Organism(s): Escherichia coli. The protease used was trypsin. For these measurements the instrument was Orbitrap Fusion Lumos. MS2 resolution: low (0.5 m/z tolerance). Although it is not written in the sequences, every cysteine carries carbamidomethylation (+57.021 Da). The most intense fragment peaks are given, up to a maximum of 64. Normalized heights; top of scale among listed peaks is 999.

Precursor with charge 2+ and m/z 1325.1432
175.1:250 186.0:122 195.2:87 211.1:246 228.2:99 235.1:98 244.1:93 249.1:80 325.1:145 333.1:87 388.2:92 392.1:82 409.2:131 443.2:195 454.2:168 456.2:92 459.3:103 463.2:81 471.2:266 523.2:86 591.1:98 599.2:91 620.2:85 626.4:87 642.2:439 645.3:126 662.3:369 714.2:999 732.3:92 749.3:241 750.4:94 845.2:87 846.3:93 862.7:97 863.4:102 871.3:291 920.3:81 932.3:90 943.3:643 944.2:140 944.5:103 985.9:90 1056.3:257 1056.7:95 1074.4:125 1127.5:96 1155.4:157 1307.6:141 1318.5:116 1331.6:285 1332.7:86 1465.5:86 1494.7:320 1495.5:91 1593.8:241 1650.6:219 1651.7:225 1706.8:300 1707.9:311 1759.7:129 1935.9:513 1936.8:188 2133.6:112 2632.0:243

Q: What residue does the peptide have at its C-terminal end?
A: Arginine, written R.

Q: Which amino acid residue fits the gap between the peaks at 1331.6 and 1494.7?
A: Observed 163.1, residue mass 163.1, matched to tyrosine (Y).

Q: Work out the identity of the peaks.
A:
y1 +R	175.1
y3 +YA	409.2
y6 +PGV	662.3
y7 +S	749.3
y10 +GHI	1056.7
y12 +FQ	1331.6
y13 +Y	1494.7
y14 +V	1593.8
y15 +L	1706.8
y18 +GGD	1935.9
b2 +AR	228.2
b4 +NE	471.2
b5 +Q	599.2
b6 +D	714.2
b9 +GGD	943.3
b11 +LV	1155.4
b12 +Y	1318.5
b13 +F	1465.5
b15 +QG	1650.6
y3-NH3	392.1
y6-NH3	645.3
y7-NH3	732.3
b2-NH3	211.1
b3-NH3	325.1
b4-NH3	454.2
a4	443.2
a11	1127.5
a16	1759.7
y7 isotope	750.4
b9 isotope	944.2
y12 isotope	1332.7
y13 isotope	1495.5
b15 isotope	1651.7
y15 isotope	1707.9
y18 isotope	1936.8

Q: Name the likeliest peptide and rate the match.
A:
- ARNEQDGGDLVYFQGHISPGVYAR | 0.99

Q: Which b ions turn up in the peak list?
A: b2, b4, b5, b6, b9, b11, b12, b13 and b15.

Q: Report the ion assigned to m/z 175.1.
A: The peak at m/z 175.1 is y1: the last residue (R), charge 1+.

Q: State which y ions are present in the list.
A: y1, y3, y6, y7, y10, y12, y13, y14, y15 and y18.

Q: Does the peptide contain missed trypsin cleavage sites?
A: 1 missed: after R2.